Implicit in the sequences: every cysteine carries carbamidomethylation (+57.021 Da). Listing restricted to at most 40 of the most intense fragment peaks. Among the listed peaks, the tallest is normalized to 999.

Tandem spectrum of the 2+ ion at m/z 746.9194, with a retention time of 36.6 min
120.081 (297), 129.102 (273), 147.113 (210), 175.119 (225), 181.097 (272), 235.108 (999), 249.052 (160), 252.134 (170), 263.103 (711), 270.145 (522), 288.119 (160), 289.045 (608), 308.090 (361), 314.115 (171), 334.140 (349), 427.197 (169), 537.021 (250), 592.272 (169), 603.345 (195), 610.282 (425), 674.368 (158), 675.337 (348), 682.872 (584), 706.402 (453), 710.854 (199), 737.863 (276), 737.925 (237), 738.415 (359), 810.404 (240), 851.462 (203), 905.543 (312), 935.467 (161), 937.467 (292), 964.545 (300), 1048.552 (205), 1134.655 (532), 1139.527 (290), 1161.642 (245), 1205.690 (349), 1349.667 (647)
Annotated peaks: 1134.655 -> y10 | 270.145 -> b3-H2O | 610.282 -> y5 | 738.415 -> precursor-NH3++ | 1205.690 -> y11 | 964.545 -> y8 | 129.102 -> y1-H2O | 147.113 -> y1 | 851.462 -> y7 | 603.345 -> y11++ | 592.272 -> y5-H2O
Peptide call: SSIAGLLLKPTNEK with a sodium ion in place of a proton (+21.982 Da); the site is not settled (0.40)
Measured neutral mass: 1491.824 Da

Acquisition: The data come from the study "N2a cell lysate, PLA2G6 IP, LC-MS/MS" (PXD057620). The sample was obtained from Mus musculus. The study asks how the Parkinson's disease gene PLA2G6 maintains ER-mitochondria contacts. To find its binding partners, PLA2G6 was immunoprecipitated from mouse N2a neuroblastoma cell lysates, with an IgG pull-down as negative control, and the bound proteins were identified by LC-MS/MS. Recorded for this sample: strain: N2a; material: cell lysate; treatment: IgG control pull-down; medium: DMEM with 10% fetal bovine serum; extract: co-immunoprecipitation, in-gel trypsin digest. Cleavage enzyme: trypsin. Fragmentation was carried out by HCD, with Q Exactive as the instrument.